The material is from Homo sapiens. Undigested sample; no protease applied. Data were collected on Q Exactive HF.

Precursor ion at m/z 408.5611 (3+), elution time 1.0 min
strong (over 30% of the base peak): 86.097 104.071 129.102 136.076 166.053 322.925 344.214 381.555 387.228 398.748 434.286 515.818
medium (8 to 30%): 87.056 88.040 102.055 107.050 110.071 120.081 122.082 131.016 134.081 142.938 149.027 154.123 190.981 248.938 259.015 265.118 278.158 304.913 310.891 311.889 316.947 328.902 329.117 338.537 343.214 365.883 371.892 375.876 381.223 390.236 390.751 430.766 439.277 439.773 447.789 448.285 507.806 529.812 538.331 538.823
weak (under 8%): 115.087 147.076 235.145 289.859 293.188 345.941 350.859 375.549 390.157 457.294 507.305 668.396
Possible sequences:
- NQRRLKVYM[Oxidation] (prob. 98%)
PTMs: oxidation on M9
Theoretical neutral mass: 1222.6605 Da
Precursor error: +0.8 ppm
Share of listed intensity explained: 36%
Cleavages seen: 5 of 8
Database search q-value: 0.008
Observed mass: 1222.661 Da
Fragment ions: [(136.08, "immonium Y"), (387.23, "p-CH4SO+++"), (166.05, "y1+"), (86.10, "immonium L/I"), (398.75, "b6++"), (265.12, "y2-CH4SO+"), (439.28, "b7-H2O++"), (529.81, "b8++"), (87.06, "a1+"), (448.29, "b7++"), (102.06, "y1-CH4SO+"), (390.24, "b6-NH3++"), (439.77, "b7-NH3++"), (278.16, "b4++"), (329.12, "y2+"), (668.40, "b5+")]